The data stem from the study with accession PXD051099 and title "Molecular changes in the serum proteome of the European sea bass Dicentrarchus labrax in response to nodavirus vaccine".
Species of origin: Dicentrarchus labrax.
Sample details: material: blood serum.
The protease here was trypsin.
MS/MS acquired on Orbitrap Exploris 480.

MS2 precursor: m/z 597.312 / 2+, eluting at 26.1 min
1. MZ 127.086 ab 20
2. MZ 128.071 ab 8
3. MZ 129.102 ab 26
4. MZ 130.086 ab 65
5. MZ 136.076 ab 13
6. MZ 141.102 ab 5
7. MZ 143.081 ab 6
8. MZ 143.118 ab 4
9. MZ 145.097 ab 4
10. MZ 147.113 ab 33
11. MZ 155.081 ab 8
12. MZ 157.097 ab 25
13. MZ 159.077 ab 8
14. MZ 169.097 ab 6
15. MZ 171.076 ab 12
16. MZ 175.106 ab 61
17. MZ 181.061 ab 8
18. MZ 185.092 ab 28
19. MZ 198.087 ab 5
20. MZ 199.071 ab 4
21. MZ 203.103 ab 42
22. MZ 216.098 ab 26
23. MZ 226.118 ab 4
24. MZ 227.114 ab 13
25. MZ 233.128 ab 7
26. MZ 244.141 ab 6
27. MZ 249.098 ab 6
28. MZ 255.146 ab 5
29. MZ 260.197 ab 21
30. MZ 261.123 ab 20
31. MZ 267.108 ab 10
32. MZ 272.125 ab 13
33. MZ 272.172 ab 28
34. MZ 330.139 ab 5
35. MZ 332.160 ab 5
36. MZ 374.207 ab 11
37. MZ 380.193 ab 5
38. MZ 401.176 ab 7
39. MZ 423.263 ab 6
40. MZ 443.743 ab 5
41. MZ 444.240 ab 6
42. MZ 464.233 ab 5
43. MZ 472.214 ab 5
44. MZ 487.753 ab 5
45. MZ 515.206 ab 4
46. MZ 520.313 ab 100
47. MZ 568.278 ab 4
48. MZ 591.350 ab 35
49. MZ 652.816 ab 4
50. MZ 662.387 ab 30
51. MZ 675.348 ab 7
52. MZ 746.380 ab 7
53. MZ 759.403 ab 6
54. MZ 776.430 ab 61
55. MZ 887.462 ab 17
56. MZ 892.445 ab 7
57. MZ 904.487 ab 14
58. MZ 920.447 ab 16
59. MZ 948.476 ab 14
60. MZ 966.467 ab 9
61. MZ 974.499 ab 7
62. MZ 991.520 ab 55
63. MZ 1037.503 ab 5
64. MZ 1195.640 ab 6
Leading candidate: TTSQNAAPYIK 0.99
Modified residues: none
Chemical formula: C52H84N14O18
Calculated monoisotopic mass: 1192.6088 Da
Share of listed intensity explained: 73%
Backbone bonds with an ion: 9 of 10
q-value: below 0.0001
Source protein: Apolipoprotein Ba (apoba, A0A8C4DSJ0)
Measured neutral mass: 1192.609 Da
Identified fragments: 520.313 (y4); 130.086 (y1-NH3); 175.106 (a2); 776.430 (y7); 991.520 (y9); 203.103 (b2); 591.350 (y5); 147.113 (y1); 662.387 (y6); 185.092 (b2-H2O); 216.098 (int SQ); 129.102 (y1-H2O); 260.197 (y2); 261.123 (int PY); 887.462 (y8-NH3); 904.487 (y8); 136.076 (Imm-Y); 272.125 (b3-H2O); 374.207 (int PYI); 974.499 (y9-NH3); 233.128 (int PY-CO); 401.176 (int SQNA); 759.403 (y7-NH3); 143.081 (int AA); 423.263 (y3); 169.097 (int AP); 330.139 (int SQN); 141.102 (int AP-CO); 332.160 (int APY); 198.087 (int SQ-H2O); 487.753 (y9-NH3++); 515.206 (b5-NH3)